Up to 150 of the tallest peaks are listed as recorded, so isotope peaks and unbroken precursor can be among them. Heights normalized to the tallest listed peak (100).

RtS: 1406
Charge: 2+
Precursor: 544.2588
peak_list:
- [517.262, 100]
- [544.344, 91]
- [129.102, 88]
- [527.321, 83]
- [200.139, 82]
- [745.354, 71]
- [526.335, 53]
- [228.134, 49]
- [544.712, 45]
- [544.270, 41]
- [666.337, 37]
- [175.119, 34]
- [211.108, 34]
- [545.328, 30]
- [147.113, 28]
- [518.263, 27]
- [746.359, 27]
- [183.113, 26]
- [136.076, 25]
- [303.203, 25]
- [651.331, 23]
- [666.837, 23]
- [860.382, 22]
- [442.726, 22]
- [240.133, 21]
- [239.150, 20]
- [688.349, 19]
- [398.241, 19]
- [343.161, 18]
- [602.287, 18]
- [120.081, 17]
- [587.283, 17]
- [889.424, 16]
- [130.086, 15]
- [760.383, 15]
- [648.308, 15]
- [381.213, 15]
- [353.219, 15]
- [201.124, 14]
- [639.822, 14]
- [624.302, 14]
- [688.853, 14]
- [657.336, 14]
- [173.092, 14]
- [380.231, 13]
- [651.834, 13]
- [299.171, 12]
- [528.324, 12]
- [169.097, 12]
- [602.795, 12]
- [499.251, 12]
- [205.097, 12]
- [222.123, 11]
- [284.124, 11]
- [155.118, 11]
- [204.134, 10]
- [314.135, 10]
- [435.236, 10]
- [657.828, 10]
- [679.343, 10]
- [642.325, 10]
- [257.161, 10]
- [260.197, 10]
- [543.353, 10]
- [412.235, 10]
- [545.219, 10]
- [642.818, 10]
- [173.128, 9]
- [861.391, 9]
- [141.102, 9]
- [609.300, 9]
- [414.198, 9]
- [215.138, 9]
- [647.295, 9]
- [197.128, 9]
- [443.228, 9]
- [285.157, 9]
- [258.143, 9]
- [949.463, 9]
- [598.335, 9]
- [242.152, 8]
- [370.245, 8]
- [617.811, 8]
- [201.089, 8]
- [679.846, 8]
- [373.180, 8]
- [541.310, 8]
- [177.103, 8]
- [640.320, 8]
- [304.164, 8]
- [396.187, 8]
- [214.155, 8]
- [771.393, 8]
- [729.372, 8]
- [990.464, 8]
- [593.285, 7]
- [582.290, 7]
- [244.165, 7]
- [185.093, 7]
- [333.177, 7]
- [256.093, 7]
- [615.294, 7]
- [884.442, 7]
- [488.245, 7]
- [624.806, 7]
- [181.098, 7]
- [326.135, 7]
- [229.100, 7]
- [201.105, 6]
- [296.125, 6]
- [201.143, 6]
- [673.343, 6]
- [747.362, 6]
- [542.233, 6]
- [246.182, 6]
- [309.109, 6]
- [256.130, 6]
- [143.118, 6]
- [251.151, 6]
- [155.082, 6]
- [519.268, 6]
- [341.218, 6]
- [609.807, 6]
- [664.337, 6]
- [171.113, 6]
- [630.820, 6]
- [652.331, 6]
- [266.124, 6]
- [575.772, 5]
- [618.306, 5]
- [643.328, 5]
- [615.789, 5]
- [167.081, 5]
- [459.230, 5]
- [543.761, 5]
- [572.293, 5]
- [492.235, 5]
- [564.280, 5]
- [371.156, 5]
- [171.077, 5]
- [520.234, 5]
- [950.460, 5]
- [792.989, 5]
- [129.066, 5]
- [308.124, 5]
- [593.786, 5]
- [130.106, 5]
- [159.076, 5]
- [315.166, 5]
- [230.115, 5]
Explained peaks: 147.113 [y1]; 204.134 [y2]; 333.177 [y3]; 517.262 [y5]; 648.308 [y6]; 745.354 [y7]; 373.180 [y7++]; 860.382 [y8]; 228.134 [b2]; 343.161 [b3]; 129.102 [y1-H2O]; 130.086 [y1-NH3]; 499.251 [y5-H2O]; 211.108 [b2-NH3]; 326.135 [b3-NH3]; 200.139 [a2]; 315.166 [a3]; 296.125 [internal-PSE-H2O]; 314.135 [internal-PSE]; 371.156 [internal-PSEG]; 130.106 [y1-H2O isotope]; 518.263 [y5 isotope]; 519.268 [y5 2nd isotope]; 746.359 [y7 isotope]; 747.362 [y7 2nd isotope]; 861.391 [y8 isotope]
Interpretation: NLDPMPSEGK
P(correct): 99%
Other candidates: none close
PTMs: none; Formula: C45H74N12O17S; Monoisotopic mass: 1086.5016 Da; Mass error: +1.4 ppm; Explained intensity: 30%; Backbone bonds with an ion: 7 of 9; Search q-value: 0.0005; From protein: Glucose-6-phosphate exchanger SLC37A4 (SLC37A4, O43826); Location: 198-207; Residues the ladder does not order: N1-L2, P6-S7

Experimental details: The sample analysed here came from Homo sapiens. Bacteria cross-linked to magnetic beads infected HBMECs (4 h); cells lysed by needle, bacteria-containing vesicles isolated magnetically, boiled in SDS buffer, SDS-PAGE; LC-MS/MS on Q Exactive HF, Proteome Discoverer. Conditions of this sample: strain: HBMEC (human brain microvascular endothelial cells). Enzymatic digestion was performed using trypsin. Setup: Q Exactive HF, HCD.